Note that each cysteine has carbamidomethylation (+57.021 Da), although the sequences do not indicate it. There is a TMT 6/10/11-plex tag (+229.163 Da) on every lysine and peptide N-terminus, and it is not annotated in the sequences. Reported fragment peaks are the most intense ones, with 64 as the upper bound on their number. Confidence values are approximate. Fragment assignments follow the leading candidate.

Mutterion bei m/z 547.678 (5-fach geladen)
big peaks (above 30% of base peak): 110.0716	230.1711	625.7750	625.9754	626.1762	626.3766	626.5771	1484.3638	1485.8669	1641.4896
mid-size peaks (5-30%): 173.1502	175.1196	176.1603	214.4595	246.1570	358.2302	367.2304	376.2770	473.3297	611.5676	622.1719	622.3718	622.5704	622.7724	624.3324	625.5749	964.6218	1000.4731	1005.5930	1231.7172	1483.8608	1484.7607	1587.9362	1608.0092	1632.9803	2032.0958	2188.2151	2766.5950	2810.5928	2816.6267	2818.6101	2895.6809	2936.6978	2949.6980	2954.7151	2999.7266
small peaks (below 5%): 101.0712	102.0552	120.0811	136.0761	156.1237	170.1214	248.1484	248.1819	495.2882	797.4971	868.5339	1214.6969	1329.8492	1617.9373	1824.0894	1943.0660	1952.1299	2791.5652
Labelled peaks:
mz,ion
175.1196,y1 +R
797.4971,y4 +HKQ
868.5339,y5 +A
1005.5930,y6 +H
1484.7607,y10
367.2304,b1 +H
495.2882,b2 +Q
248.1484,b2++
624.3324,b3 +E
1000.4731,b6 +FDN
101.0712,Q immonium
102.0552,E immonium
110.0716,H immonium
120.0811,F immonium
136.0761,Y immonium
230.1711,cleaved tag
Match: HQEFDNHINSYDHAHKQR (90%)
Formula: C113[13C]8H178N36[15N]2O35 | Monoisotopic mass: 2733.3526 Da | Share of listed intensity explained: 19% | Stretches of unproven order: F4-N6, H7-I8, N9-D12, H15-Q17

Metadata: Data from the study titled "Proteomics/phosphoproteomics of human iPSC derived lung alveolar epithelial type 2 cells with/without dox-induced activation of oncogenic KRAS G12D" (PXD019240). organism=Homo sapiens. Sample conditions: strain: iPSC line with NKX2-1 GFP and SFTPC tdTomato reporters; material: iPSC-derived alveolar epithelial type 2 cells; genotype: doxycycline-inducible KRAS G12D in AAVS1; extract: whole proteome; tmt mix: doxycycline vs vehicle. The digestion used trypsin. Measured on Q Exactive HF-X. Charge deconvolution was applied to those fragments whose charge was readable.